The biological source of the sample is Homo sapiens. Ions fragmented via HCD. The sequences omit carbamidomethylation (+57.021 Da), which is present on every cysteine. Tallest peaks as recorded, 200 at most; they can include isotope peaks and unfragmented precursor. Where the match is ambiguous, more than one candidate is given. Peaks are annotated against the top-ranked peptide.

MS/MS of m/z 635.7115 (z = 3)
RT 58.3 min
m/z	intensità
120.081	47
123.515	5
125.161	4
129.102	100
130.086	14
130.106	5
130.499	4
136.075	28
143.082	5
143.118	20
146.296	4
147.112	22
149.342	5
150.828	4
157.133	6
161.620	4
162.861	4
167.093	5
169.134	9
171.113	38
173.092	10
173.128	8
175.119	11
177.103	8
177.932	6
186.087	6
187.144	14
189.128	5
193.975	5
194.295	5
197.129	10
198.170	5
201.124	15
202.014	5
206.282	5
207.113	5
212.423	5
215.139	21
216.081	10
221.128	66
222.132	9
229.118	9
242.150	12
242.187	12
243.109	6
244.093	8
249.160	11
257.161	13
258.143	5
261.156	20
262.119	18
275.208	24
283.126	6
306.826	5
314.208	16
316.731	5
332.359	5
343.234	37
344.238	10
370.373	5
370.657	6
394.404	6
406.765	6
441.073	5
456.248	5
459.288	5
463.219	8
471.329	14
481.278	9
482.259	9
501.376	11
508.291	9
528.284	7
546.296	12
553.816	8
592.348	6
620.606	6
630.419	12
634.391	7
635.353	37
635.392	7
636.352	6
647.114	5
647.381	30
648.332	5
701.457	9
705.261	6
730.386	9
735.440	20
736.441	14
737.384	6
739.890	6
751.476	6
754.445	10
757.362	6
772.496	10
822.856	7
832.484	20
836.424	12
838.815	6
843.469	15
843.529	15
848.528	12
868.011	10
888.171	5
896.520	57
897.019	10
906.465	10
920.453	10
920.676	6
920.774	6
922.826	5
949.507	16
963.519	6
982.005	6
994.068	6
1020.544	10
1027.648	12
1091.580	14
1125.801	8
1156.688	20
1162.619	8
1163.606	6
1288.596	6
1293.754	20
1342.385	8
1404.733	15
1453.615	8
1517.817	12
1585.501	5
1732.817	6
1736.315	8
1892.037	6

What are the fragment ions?
  147.112 y1 +K
  275.208 y2 +K
  501.376 y4 +LL
  630.419 y5 +E
  701.457 y6 +A
  772.496 y7 +A
  843.529 y8 +A
  1027.648 y10 +AL
  1156.688 y11 +E
  1293.754 y12 +H
  647.381 y12 2+
  754.445 y14 2+ +TL
  832.484 y16 2+ +GV
  868.011 y17 2+ +A
  896.520 y18 2+ +G
  171.113 b2 +IG
  242.150 b3 +A
  949.507 b10
  1404.733 b15
  1517.817 b16 +L
  129.102 y1-H2O
  130.086 y1-NH3
  481.278 b6-H2O
  143.118 a2
  186.087 int GAG
  258.143 int GVT
  314.208 int VTL
  130.106 y1-H2O M+1
  897.019 y18 2+ M+1

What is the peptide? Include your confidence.
IGAGVTLHEALAAAELLKK [99%]

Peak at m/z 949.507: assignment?
The signal at m/z 949.507 is annotated b10: the first 10 residues (IGAGVTLHEA), charge 1+.